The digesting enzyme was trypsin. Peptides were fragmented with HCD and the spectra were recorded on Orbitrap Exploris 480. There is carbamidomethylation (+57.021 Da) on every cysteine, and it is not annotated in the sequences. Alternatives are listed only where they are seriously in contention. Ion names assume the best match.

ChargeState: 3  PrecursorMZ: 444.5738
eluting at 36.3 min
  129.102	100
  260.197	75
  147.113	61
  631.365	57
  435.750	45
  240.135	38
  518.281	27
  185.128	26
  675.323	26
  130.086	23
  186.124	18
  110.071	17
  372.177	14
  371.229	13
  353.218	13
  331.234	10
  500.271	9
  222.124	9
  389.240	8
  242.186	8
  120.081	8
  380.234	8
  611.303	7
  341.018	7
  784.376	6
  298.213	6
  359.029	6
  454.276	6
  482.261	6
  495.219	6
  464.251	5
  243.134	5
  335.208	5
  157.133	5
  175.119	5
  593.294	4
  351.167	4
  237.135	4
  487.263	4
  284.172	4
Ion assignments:
147.113	y(1)
284.172	y(2)
454.276	y(4)
237.135	b(2)
495.219	b(4)
129.102	y(1)-H2O
130.086	y(1)-NH3
110.071	immonium H
Candidate: VHEEVGQVVAHK (prob. 0.90)
Mods: none | Formula: C58H94N18O18 | Calculated mass: 1330.6993 Da | Mass error: +0.2 ppm | Intensity explained: 31% | Bonds covered: 5 of 11 | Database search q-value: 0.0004 | Observed mass: 1330.700 Da | Order taken from the database: V1-H2, V5-V8, V9-A10